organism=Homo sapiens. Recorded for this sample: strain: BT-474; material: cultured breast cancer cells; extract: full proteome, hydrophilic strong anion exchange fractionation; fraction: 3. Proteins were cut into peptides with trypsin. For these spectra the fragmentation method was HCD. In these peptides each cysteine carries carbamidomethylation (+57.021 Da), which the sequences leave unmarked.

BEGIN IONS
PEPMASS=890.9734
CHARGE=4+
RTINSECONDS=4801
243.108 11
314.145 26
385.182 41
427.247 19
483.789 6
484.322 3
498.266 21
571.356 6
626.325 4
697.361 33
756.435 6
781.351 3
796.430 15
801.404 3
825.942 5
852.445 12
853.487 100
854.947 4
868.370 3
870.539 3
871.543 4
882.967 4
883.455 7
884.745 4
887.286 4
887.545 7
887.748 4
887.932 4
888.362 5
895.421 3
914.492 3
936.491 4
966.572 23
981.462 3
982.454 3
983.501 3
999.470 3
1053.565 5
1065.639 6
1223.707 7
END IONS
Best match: [+43.0058]-AQAALQAVSAVQSGSLALSGGPSNEGTVLPGQSPVLR (firm, 99%)
Modifications: carbamylation on the N-terminus
Calculated monoisotopic mass: 3559.8594 Da
Error: +1.4 ppm
Share of listed intensity explained: 82%
Bonds covered: 18 of 36
Protein match: Polypyrimidine tract-binding protein 3 (PTBP3, O95758)
Residues: 147-183
Precursor neutral mass: 3559.864 Da
Order not fixed by the main ion series: A1-Q2, A10-V11, Q12-S19, P22-E25, G26-T27, G31-Q32, P34-R37
Assignments:
243.108	b2+
314.145	b3+
385.182	b4+
427.247	y8++
483.789	y9++
484.322	y4+
498.266	b5+
571.356	y5+
626.325	b6+
697.361	b7+
756.435	y7+
796.430	b8+
825.942	y16++
853.487	y8+
882.967	y18++
883.455	b9+
936.491	b10-H2O+
966.572	y9+
1053.565	b11+
1065.639	y10+
1223.707	y12+